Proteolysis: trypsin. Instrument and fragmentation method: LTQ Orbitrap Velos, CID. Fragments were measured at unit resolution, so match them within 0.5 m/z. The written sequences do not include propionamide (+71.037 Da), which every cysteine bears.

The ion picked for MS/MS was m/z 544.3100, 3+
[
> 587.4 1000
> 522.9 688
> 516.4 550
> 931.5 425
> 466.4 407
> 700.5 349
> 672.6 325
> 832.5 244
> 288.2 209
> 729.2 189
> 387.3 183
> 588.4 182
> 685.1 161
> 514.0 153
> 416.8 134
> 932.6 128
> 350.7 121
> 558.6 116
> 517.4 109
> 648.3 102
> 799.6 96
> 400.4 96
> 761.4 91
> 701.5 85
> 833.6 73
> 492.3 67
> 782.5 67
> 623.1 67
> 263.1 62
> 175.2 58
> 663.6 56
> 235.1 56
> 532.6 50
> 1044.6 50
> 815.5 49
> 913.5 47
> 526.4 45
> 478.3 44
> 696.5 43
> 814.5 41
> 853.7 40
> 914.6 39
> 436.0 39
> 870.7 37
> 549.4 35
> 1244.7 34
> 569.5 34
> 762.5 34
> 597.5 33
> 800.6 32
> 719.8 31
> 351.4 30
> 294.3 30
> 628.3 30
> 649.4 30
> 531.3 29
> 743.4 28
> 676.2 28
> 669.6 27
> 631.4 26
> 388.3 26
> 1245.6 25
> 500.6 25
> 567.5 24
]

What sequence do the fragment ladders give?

The precursor is at m/z 544.3100, its charge is 3+, and its neutral mass is 1629.908 Da.

From the C-terminus, the y series, with water plus one proton (19.018) as its origin:
y1 175.2: +156.2 = R
y2 288.2: +113.0 = L/I
y3 387.3: +99.1 = V
y4 516.4: +129.1 = E
y5 587.4: +71.0 = A
y6 700.5: +113.1 = L/I
y7 799.6: +99.1 = V
y8 870.7: +71.1 = A
The gap from the last y ion to the whole peptide (MH+) is 760.2, which corresponds to an open gap

b ions read from the N-terminal end; the starting point is a proton (1.007):
b2 263.1: +262.1 = possibly D + F, or D + M(+15.99), or M + M, or V + Y (order not shown)
b4 478.3: +215.2 = possibly K/Q + S, or N + T (order not shown)
b6 648.3: +170.0 = possibly A + V, or G + L/I (order not shown)
b7 761.4: +113.1 = L/I
b8 832.5: +71.1 = A
b9 931.5: +99.0 = V
b10 1044.6: +113.1 = L/I
b12 1244.7: +200.1 = possibly A + E, or L/I + S, or T + V (order not shown)
Going from the last b ion to the whole peptide (MH+ minus water): 368.2 = an open gap

So far the sequence reads [262.1 Da][215.2 Da][170.0 Da]LAVLAEVLR, with masses in place of the unread parts. Any L could be I.

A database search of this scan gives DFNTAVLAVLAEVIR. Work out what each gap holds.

262.1 = DF (calculated 262.095)
215.2 = NT (calculated 215.091)
170.0 = AV (calculated 170.106)
Calculated mass 1629.909 Da; observed 1629.908 Da.

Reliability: secure
Marked peaks:
- 175.2: y1+
- 235.1: a2+
- 263.1: b2+
- 288.2: y2+
- 294.3: y5++
- 350.7: y6++
- 387.3: y3+
- 388.3: y3+ iso1
- 400.4: y7++
- 416.8: b8++
- 436.0: y8++
- 466.4: b9++
- 478.3: b4+
- 492.3: y9++
- 514.0: b10-H2O++
- 516.4: y4+
- 517.4: y4+ iso1
- 522.9: b10++
- 531.3: b5-H2O+
- 558.6: b11++
- 587.4: y5+
- 588.4: y5+ iso1
- 623.1: b12++
- 631.4: b6-NH3+
- 648.3: b6+
- 649.4: b6+ iso1
- 672.6: b13++
- 685.1: y13++
- 700.5: y6+
- 701.5: y6+ iso1
- 729.2: b14++
- 743.4: b7-H2O+
- 761.4: b7+
- 762.5: b7+ iso1
- 782.5: y7-NH3+
- 799.6: y7+
- 800.6: y7+ iso1
- 814.5: b8-H2O+
- 815.5: b8-NH3+
- 832.5: b8+
- 833.6: b8+ iso1
- 870.7: y8+
- 913.5: b9-H2O+
- 931.5: b9+
- 932.6: b9+ iso1
- 1044.6: b10+
- 1244.7: b12+
- 1245.6: b12+ iso1